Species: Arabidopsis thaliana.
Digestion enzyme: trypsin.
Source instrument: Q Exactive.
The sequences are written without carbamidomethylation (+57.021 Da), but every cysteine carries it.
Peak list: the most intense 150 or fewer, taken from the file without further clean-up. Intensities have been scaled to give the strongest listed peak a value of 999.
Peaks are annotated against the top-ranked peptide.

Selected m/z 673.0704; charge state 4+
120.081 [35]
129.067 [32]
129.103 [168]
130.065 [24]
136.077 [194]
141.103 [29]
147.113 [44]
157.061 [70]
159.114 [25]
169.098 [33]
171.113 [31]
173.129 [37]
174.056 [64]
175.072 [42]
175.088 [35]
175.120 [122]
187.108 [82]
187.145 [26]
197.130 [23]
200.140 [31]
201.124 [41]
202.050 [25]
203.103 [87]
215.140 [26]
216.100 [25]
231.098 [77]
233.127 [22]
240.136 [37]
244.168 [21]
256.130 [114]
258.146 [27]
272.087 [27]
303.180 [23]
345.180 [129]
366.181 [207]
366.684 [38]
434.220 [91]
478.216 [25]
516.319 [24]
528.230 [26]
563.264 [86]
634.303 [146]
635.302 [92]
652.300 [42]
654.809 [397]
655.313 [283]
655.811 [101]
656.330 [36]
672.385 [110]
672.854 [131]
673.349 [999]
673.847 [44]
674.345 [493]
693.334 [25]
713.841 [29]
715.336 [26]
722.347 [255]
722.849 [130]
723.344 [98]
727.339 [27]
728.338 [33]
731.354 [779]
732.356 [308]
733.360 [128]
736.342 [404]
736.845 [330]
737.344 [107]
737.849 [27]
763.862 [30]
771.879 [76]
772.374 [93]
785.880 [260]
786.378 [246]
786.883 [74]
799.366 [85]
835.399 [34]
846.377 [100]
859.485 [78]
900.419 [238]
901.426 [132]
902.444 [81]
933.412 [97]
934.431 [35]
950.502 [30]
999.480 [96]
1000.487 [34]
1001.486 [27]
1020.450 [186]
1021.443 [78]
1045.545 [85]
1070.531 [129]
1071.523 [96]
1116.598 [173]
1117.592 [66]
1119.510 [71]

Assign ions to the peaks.
175.120 -> y1 | 303.180 -> y2 | 434.220 -> y3 | 563.264 -> y4 | 634.303 -> y5 | 731.354 -> y6 | 366.181 -> y6++ | 846.377 -> y7 | 933.412 -> y8 | 1020.450 -> y9 | 1119.510 -> y10 | 258.146 -> b2 | 950.502 -> b8 | 654.809 -> b12++ | 736.342 -> b13++ | 785.880 -> b14++ | 240.136 -> b2-H2O | 727.339 -> b13-H2O++ | 129.067 -> int. GA | 141.103 -> int. PA-CO | 157.061 -> int. SS-H2O | 159.114 -> int. VS-CO | 169.098 -> int. PA | 171.113 -> int. LG | 175.072 -> int. SS | 187.108 -> int. VS | 136.077 -> imm(Y) | 366.684 -> y6++ isotope | 635.302 -> y5 isotope | 655.313 -> b12++ isotope | 655.811 -> b12++ 2nd isotope | 732.356 -> y6 isotope | 733.360 -> y6 2nd isotope | 736.845 -> b13++ isotope | 737.344 -> b13++ 2nd isotope | 737.849 -> b13++ 3rd isotope | 786.378 -> b14++ isotope | 786.883 -> b14++ 2nd isotope

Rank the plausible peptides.
KEEAIEHLGADDYVVSSDPAEMQR (prob. 99%)

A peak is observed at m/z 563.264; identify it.
Ion y4 is the peak at m/z 563.264: the last 4 residues (EMQR), charge 1+.

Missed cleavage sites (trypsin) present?
Missed after K1; count 1.